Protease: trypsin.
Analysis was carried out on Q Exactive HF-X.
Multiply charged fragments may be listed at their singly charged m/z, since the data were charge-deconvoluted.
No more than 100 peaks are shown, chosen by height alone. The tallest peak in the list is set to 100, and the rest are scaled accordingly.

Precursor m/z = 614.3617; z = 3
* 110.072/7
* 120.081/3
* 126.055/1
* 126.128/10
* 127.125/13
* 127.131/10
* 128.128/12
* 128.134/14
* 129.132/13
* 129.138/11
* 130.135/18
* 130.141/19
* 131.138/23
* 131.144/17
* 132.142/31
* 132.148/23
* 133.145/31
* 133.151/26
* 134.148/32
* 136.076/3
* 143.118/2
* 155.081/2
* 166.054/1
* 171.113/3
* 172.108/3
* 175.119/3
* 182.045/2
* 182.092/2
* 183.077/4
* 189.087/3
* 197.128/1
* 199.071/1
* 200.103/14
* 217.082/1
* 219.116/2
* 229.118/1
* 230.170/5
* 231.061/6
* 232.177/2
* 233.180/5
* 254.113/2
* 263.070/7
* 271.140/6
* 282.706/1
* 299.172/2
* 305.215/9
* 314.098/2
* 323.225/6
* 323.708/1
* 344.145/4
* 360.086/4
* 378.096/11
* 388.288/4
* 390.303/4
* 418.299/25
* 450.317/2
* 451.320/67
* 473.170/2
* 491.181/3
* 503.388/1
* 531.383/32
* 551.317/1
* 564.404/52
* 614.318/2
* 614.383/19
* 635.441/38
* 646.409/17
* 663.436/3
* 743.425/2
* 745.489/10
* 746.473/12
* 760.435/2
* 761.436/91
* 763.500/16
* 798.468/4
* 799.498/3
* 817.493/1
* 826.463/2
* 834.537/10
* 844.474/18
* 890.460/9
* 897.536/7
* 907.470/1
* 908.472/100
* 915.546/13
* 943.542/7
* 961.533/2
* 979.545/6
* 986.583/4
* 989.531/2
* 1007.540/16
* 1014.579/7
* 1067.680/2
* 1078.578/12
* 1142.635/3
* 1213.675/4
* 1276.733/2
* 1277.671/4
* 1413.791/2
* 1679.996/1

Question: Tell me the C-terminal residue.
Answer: Lysine (K).

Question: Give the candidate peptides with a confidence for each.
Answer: [+304.2071]-LIDDM[+15.9949]VAQALK[+304.2071]
Posterior probability: 0.99

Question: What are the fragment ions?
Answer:
126.13 tag reporter
127.13 tag reporter
127.13 tag reporter
128.13 tag reporter
128.13 tag reporter
129.13 tag reporter
129.14 tag reporter
130.14 tag reporter
130.14 tag reporter
131.14 tag reporter
131.14 tag reporter
132.14 tag reporter
132.15 tag reporter
133.15 tag reporter
133.15 tag reporter
134.15 tag reporter
143.12 int VA-CO
171.11 int VA
172.11 int AQ-CO
200.10 int AQ
229.12 int ID
231.06 int DD
263.07 int DM[+15.9949]
271.14 int AQA
282.71 y2^2+
299.17 int VAQ
305.22 whole tag
344.15 int IDD
378.10 int DDM[+15.9949]
390.30 a1
418.30 b1
451.32 y1
491.18 int IDDM[+15.9949]
503.39 a2
531.38 b2
564.40 y2
635.44 y3
646.41 b3
743.43 b4-H2O
745.49 y4-H2O
746.47 y4-NH3
761.44 b4
763.50 y4
834.54 y5
844.47 b5-CH4SO
890.46 b5-H2O
908.47 b5
943.54 b6-CH4SO
979.55 a6
989.53 b6-H2O
1007.54 b6
1014.58 b7-CH4SO
1078.58 b7
1142.64 b8-CH4SO
1213.68 b9-CH4SO
1277.67 b9

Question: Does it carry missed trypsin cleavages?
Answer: No site was missed.

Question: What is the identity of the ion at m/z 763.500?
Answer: m/z 763.500 is labelled y4, which refers to the last 4 residues (QALK), charge 1+.